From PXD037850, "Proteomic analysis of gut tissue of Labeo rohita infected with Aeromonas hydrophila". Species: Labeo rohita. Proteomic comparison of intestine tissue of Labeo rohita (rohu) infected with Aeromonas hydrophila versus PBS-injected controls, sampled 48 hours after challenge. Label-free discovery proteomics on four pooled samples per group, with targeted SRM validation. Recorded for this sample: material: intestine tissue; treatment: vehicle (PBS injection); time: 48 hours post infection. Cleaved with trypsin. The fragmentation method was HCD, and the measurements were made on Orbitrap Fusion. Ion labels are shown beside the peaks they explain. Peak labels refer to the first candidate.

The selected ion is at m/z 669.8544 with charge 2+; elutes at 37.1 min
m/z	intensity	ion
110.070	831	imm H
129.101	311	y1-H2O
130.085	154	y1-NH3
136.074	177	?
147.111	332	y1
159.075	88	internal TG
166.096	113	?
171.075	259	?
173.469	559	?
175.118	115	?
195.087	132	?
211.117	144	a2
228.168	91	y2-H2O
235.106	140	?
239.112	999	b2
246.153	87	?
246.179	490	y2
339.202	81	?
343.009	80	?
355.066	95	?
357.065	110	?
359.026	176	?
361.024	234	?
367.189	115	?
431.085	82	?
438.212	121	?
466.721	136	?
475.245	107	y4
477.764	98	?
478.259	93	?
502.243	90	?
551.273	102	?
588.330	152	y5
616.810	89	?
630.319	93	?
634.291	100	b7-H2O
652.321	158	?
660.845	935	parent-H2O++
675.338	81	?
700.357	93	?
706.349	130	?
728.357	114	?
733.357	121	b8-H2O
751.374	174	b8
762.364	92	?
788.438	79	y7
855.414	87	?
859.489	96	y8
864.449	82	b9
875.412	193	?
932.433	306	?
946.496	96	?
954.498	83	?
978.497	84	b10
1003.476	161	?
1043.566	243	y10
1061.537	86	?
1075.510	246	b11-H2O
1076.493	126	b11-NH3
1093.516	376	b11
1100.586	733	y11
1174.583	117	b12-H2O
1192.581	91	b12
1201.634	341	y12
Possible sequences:
* HTGPSATVLNDVK	very strong, 99%
Modified residues: none | Theoretical neutral mass: 1337.6939 Da | Matched intensity: 60% | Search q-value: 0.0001 | Protein: Protein disulfide-isomerase (H4Q32_005533, A0ABQ8N100) | Location: 172-184 | Protein's organism: Labeo rohita | Order not shown by the fragments: P4-S5, T7-V8